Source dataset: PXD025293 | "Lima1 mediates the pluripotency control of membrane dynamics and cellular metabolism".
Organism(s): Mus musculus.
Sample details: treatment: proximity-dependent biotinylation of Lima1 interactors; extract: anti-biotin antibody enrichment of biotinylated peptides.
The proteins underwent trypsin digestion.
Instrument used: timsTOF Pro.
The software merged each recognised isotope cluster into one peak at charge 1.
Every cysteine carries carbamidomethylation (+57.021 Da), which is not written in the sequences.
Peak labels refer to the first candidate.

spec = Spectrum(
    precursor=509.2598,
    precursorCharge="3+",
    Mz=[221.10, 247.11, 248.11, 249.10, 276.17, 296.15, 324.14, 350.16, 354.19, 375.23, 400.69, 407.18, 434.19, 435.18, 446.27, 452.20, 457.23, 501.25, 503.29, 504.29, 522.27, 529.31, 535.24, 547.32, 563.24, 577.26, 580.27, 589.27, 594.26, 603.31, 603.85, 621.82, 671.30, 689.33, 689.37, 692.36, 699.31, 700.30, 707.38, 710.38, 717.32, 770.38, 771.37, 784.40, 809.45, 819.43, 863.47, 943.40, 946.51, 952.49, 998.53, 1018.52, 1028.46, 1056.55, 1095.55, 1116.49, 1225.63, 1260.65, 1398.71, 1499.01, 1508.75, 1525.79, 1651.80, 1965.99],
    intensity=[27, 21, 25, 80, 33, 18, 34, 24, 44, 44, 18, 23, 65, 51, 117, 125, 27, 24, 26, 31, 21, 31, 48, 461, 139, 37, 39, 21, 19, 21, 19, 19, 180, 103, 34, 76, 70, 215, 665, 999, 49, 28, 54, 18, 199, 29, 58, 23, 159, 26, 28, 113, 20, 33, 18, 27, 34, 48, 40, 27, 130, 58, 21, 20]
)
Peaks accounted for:
710.38  y6
547.32  y5
700.30  b5-NH3
809.45  y7
946.51  y8
563.24  b4-NH3
452.20  b3
446.27  y4
689.33  a5
249.10  b2-NH3
699.31  b5-H2O
434.19  b3-H2O
435.18  b3-NH3
717.32  b5
1260.65  y10
375.23  y3
580.27  b4
324.14  int HW
1056.55  y9-H2O
276.17  y2
529.31  y5-H2O
248.11  b2-H2O
350.16  b5-H2O²⁺
501.25  int HVYT
589.27  int HWQH
621.82  y10-H2O²⁺
296.15  int HW-CO
Likeliest peptide: QHWQHVYTAVTR
Confidence in the match: 99%
Monoisotopic mass: 1524.7586 Da | Backbone bonds with an ion: 9 of 11 | Protein: DNA helicase B (Helb, Q6NVF4) | Protein's organism: Mus musculus